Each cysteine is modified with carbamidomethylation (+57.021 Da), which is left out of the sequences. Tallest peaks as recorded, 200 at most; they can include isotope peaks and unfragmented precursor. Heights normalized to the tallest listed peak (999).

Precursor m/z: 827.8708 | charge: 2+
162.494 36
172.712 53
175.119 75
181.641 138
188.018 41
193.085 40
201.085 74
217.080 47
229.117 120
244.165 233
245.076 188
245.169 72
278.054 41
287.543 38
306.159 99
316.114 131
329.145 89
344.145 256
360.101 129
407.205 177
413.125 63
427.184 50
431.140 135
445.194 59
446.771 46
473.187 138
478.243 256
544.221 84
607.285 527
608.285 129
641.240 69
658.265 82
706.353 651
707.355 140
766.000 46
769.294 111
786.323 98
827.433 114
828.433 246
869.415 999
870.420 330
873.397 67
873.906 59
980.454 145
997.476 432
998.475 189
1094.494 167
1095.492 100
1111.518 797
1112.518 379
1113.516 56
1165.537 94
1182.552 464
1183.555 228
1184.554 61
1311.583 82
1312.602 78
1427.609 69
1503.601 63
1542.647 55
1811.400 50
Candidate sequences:
1) LDDEANQYVEATMR, probability 0.99
Calculated mass: 1653.7305 Da; Share of listed intensity explained: 81%; Bond coverage: 12 of 13; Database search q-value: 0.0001; From protein: Phospholipid-transporting ATPase DRS2 (DRS2, P39524); Position in protein: 731-744; Protein's organism: Saccharomyces cerevisiae; Precursor neutral mass: 1653.727 Da; Order not fixed by the main ion series: L1-D2
Peak annotations:
ion	m/z
y1	175.119
EA internal	201.085
DE-CO internal	217.080
b2	229.117
DE internal	245.076
y2	306.159
DEA internal	316.114
b3	344.145
DDE internal	360.101
y3	407.205
DDEA internal	431.140
a4	445.194
b4	473.187
y4	478.243
b5	544.221
y5	607.285
y5 13C	608.285
b6-NH3	641.240
b6	658.265
y6	706.353
y6 13C	707.355
b7-NH3	769.294
b7	786.323
y7	869.415
y7 13C	870.420
y8-NH3	980.454
y8	997.476
y8 13C	998.475
y9-NH3	1094.494
y9-NH3 13C	1095.492
y9	1111.518
y9 13C	1112.518
y9 13C2	1113.516
y10-NH3	1165.537
y10	1182.552
y10 13C	1183.555
y10 13C2	1184.554

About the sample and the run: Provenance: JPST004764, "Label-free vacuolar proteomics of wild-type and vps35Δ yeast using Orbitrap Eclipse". Sample organism: Saccharomyces cerevisiae. The sample: strain: BY4741; material: isolated vacuoles; genotype: vps35 deletion; time: stationary phase. The protease here was trypsin. Instrument = Orbitrap Eclipse; fragmentation = HCD.